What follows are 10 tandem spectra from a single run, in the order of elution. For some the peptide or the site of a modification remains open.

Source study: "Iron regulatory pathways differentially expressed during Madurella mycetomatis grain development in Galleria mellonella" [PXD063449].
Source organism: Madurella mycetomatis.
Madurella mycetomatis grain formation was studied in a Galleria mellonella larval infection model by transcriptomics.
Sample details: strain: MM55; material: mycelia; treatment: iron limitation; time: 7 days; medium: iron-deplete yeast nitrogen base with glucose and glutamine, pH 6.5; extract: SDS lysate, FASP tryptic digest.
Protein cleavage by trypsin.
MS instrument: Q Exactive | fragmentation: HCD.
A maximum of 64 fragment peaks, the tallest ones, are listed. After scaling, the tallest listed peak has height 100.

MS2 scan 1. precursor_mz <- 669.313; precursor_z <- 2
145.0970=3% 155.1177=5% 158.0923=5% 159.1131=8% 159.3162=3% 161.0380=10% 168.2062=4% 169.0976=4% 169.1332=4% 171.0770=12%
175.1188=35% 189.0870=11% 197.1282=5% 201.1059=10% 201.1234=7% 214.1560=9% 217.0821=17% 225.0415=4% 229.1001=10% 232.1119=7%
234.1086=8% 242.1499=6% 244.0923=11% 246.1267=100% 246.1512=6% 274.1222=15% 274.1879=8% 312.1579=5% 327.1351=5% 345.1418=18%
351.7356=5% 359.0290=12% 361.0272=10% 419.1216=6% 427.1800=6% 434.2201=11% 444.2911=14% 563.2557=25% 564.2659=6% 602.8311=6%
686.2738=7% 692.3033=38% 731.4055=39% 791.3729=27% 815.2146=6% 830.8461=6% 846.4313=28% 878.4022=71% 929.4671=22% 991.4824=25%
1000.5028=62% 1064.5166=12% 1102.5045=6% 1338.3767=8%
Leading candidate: TDQLSVEEC(cam)VR via the M+2 peak (confidence 90%)
Monoisotopic mass: 1334.6136 Da; From protein: Adenylyl-sulfate kinase (MMYC01_208862, A0A175VV70); Position in protein: 484-494; Order not fixed by the main ion series: T1-D2
Marked peaks:
175.1188 → y1
274.1879 → y2
434.2201 → y3
563.2557 → y4
692.3033 → y5
791.3729 → y6
878.4022 → y7
991.4824 → y8
217.0821 → b2
345.1418 → b3
158.0923 → y1-NH3
189.0870 → a2
419.1216 → int. EEC(cam)

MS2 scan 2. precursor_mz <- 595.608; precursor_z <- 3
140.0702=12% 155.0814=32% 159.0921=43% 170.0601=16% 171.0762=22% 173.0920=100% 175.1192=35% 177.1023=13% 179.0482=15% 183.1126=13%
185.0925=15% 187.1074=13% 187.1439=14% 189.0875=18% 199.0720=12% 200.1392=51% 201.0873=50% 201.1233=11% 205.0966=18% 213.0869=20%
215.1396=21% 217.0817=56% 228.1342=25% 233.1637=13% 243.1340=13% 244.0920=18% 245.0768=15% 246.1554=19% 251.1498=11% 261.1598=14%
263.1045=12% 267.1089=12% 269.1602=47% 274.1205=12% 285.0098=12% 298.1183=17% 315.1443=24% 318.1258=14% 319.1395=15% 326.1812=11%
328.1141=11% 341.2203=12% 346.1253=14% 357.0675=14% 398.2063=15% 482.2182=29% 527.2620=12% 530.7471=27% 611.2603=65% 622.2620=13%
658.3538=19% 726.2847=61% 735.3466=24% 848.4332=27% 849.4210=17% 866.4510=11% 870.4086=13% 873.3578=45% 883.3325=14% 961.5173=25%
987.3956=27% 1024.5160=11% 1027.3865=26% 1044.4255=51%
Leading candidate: AETDETNGTAHFLEHL (confidence 90%)
Monoisotopic mass: 1783.8013 Da; From protein: mitochondrial processing peptidase (MMYC01_208510, A0A175VUV3); Position in protein: 74-89; Order not fixed by the main ion series: A1-E2, T3-N7, G8-T9, A10-H11, F12-L13, H15-L16
Marked peaks:
269.1602 → y2
398.2063 → y3
658.3538 → y5
866.4510 → y7
1024.5160 → y9
201.0873 → b2
251.1498 → y2-H2O
848.4332 → y7-H2O
173.0920 → a2

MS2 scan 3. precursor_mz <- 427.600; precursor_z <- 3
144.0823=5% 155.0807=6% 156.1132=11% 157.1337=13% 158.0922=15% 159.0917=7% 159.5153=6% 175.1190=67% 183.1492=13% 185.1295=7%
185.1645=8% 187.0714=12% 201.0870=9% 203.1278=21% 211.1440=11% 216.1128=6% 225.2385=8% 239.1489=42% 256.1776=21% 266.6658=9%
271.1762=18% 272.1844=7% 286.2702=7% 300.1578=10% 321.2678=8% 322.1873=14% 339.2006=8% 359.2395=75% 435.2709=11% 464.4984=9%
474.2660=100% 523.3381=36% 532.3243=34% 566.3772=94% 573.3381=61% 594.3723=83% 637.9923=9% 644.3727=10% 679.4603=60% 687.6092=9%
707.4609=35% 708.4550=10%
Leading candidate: VRPIGALVDALR via the M+1 peak (confidence 99%)
Monoisotopic mass: 1278.7772 Da; From protein: Pentafunctional AROM polypeptide (MMYC01_210504, A0A175VQK6); Position in protein: 520-531; Order not fixed by the main ion series: V1-R2, P3-G5, A10-L11
Marked peaks:
175.1190 → y1
359.2395 → y3
474.2660 → y4
573.3381 → y5
256.1776 → b2
523.3381 → b5
594.3723 → b6
707.4609 → b7
158.0922 → y1-NH3
271.1762 → y2-NH3
239.1489 → b2-NH3
566.3772 → a6
679.4603 → a7
157.1337 → int. AL-CO
183.1492 → int. PI-CO
185.1295 → int. AL
187.0714 → int. DA
211.1440 → int. PI
300.1578 → int. DAL
339.2006 → int. PIGA

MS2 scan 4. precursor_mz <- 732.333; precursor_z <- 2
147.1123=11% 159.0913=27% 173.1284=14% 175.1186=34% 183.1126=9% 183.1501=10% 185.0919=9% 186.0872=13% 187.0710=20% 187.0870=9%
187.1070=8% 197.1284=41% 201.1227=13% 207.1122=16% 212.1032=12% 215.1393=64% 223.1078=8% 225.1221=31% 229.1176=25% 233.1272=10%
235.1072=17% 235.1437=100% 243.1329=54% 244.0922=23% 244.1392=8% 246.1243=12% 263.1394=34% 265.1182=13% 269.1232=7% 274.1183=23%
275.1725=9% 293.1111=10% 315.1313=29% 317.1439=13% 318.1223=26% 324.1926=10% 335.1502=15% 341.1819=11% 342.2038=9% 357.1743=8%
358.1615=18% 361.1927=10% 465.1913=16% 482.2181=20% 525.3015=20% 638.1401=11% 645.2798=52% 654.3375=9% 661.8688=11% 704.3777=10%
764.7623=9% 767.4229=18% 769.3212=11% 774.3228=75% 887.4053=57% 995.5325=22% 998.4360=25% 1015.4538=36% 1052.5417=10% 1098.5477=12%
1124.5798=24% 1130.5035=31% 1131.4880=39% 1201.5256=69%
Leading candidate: VYADQIEYFC(cam)R (confidence 99%)
Monoisotopic mass: 1462.6551 Da; From protein: 2-isopropylmalate synthase (MMYC01_210657, A0A175VP16); Position in protein: 227-237; Order not fixed by the main ion series: V1-Y2
Marked peaks:
175.1186 → y1
335.1502 → y2
482.2181 → y3
645.2798 → y4
774.3228 → y5
887.4053 → y6
1015.4538 → y7
1130.5035 → y8
1201.5256 → y9
263.1394 → b2
318.1223 → y2-NH3
465.1913 → y3-NH3
998.4360 → y7-NH3
235.1437 → a2
187.0710 → int. AD
207.1122 → int. YA-CO
215.1393 → int. IE-CO
225.1221 → int. IE-H2O
235.1072 → int. YA
243.1329 → int. IE
244.0922 → int. DQ
265.1182 → int. EY-CO
293.1111 → int. EY
315.1313 → int. ADQ
357.1743 → int. DQI

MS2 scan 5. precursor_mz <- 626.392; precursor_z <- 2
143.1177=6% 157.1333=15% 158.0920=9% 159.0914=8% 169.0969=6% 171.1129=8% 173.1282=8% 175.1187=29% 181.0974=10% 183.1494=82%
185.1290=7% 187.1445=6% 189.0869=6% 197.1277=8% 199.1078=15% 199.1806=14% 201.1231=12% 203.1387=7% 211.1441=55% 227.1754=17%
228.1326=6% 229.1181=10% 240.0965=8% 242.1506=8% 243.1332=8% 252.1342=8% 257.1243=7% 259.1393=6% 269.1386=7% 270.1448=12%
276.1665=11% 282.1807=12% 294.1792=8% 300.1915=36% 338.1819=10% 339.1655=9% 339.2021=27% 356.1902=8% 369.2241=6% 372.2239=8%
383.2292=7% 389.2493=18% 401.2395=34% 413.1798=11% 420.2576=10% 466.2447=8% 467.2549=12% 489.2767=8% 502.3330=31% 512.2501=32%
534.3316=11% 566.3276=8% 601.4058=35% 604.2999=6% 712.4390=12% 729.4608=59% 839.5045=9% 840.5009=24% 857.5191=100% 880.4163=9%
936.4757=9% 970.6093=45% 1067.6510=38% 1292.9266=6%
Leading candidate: IAPLQQVILTR (confidence 99%)
Monoisotopic mass: 1250.7711 Da; From protein: Eukaryotic translation initiation factor 3 subunit A (TIF32, A0A175VX97); Position in protein: 477-487; Order not fixed by the main ion series: I1-A2
Marked peaks:
175.1187 → y1
276.1665 → y2
389.2493 → y3
502.3330 → y4
601.4058 → y5
729.4608 → y6
857.5191 → y7
970.6093 → y8
1067.6510 → y9
534.3316 → y9^2
185.1290 → b2
282.1807 → b3
158.0920 → y1-NH3
259.1393 → y2-NH3
372.2239 → y3-NH3
712.4390 → y6-NH3
839.5045 → y7-H2O
840.5009 → y7-NH3
420.2576 → y7-H2O^2
157.1333 → a2
169.0969 → int. AP
183.1494 → int. PL-CO
199.1806 → int. IL-CO
211.1441 → int. PL
227.1754 → int. IL
228.1326 → int. QV
242.1506 → int. LQ
257.1243 → int. QQ
339.2021 → int. PLQ
356.1902 → int. QQV
566.3276 → int. PLQQV

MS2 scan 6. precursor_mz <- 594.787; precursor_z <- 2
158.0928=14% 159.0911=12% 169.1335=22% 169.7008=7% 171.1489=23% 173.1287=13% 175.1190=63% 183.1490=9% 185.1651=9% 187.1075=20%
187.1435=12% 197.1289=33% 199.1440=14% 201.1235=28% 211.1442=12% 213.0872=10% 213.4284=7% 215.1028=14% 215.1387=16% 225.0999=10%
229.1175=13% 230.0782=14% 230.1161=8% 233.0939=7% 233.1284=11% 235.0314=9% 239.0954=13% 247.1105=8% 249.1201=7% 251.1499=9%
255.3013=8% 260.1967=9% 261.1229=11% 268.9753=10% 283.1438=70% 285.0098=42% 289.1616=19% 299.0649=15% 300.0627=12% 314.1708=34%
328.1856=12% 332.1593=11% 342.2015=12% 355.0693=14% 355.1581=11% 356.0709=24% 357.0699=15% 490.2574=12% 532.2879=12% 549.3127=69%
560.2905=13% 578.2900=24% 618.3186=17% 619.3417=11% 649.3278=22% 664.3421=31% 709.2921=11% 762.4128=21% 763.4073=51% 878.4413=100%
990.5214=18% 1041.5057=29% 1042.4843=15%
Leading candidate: FYDVDNFLR (confidence 99%)
Monoisotopic mass: 1187.5611 Da; From protein: Methylenetetrahydrofolate reductase 1 (MMYC01_204394, A0A175W7M4); Position in protein: 186-194; Order not fixed by the main ion series: N6-L8
Marked peaks:
175.1190 → y1
549.3127 → y4
664.3421 → y5
763.4073 → y6
878.4413 → y7
1041.5057 → y8
158.0928 → y1-NH3
532.2879 → y4-NH3
283.1438 → a2

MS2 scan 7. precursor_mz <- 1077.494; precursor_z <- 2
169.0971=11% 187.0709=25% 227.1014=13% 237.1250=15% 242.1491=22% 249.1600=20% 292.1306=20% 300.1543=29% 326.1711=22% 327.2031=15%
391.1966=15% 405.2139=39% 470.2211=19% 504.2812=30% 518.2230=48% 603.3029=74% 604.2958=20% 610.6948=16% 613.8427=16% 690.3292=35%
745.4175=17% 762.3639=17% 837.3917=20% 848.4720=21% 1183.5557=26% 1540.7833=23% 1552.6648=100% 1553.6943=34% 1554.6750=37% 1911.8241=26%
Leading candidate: GELSTIPWSEESFSPETEK via the M+1 peak (confidence 90%)
Monoisotopic mass: 2151.9848 Da; From protein: Methylenetetrahydrofolate reductase 2 (MMYC01_205129, A0A175VQ92); Position in protein: 490-508; Order not fixed by the main ion series: G1-E2, S4-I6, P7-S12, P15-K19
Marked peaks:
603.3029 → y5
690.3292 → y6
837.3917 → y7
1552.6648 → y13
187.0709 → b2
300.1543 → b3
470.2211 → b5-H2O

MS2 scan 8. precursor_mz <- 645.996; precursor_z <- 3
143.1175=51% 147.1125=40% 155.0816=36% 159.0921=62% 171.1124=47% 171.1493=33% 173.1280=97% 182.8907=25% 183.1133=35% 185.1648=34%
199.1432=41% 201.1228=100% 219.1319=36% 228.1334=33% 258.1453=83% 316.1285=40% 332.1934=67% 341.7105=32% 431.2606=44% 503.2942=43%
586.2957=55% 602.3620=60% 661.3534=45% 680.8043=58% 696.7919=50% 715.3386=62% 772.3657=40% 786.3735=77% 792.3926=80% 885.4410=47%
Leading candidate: IGVMGGEQLASVMETVGQK via the M+2 peak (confidence 90%)
Monoisotopic mass: 1932.9649 Da; From protein: methylcrotonoyl-CoA carboxylase (MMYC01_202089, A0A175WAW2); Position in protein: 503-521; Order not fixed by the main ion series: I1-G2, V3-Q8, A10-V12, E14-T15, G17-Q18
Marked peaks:
147.1125 → y1
332.1934 → y3
431.2606 → y4
661.3534 → y6
792.3926 → y7
171.1124 → b2
772.3657 → b8
885.4410 → b9
258.1453 → y2-NH3
143.1175 → a2

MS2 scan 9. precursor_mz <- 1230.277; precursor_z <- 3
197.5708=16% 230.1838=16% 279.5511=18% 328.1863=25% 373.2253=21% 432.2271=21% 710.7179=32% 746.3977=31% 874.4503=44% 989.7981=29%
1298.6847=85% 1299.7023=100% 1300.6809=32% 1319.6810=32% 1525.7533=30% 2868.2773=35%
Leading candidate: VLDMQDGNIVAM(ox)TETGDVKQNLPVIDQSNLWAR via the M+2 peak (confidence 35%); alternatively VLDM(ox)QDGNIVAMTETGDVKQNLPVIDQSNLWAR via the M+2 peak (confidence 20%); alternatively other (confidence 45%)
Same sequence; the site is what is uncertain.
Marked peaks for the leading candidate:
746.3977 → y6
874.4503 → y7
1298.6847 → y11
328.1863 → b3

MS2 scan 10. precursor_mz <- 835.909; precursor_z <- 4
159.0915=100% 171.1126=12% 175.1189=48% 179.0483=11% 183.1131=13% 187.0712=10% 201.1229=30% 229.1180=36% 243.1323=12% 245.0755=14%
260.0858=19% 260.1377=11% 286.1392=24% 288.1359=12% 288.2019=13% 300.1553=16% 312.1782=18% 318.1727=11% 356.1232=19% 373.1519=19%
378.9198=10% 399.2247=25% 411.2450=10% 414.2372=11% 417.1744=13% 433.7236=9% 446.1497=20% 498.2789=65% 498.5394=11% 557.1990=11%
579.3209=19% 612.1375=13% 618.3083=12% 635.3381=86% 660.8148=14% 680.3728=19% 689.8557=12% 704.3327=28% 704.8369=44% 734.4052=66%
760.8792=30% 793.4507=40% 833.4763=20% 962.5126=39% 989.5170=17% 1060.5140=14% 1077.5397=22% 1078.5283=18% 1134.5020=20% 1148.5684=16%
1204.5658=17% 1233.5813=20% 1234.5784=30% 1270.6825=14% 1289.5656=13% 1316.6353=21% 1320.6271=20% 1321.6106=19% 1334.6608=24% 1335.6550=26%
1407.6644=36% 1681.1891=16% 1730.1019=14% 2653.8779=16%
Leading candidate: LGIDLDKYADETWADLLSGDADEVVHSVHR via the M+1 peak (confidence 99%)
Monoisotopic mass: 3338.6055 Da; From protein: Oxidoreductase DltE (MMYC01_208443, A0A175VZB4); Position in protein: 218-247; Order not fixed by the main ion series: L1-G2, I3-D4, L5-A9, D10-E11, A14-L17, G19-D20
Marked peaks:
175.1189 → y1
312.1782 → y2
411.2450 → y3
498.2789 → y4
635.3381 → y5
318.1727 → y5^2
734.4052 → y6
833.4763 → y7
962.5126 → y8
1077.5397 → y9
1148.5684 → y10
1320.6271 → y12
660.8148 → y12^2
1407.6644 → y13
704.3327 → y13^2
171.1126 → b2
399.2247 → b4
989.5170 → b9
1233.5813 → b11
1334.6608 → b12
760.8792 → b13^2
618.3083 → y5-NH3
1060.5140 → y9-NH3
1316.6353 → b12-H2O
183.1131 → int. LS-H2O
187.0712 → int. AD
201.1229 → int. LS
229.1180 → int. ID
245.0755 → int. DE
260.0858 → int. SGD
260.1377 → int. TW-CO
286.1392 → int. GID
288.1359 → int. TW
300.1553 → int. ADL
373.1519 → int. WAD
417.1744 → int. ETW
159.0915 → imm. W
704.8369 → y13^2+i
1234.5784 → b11+i
1335.6550 → b12+i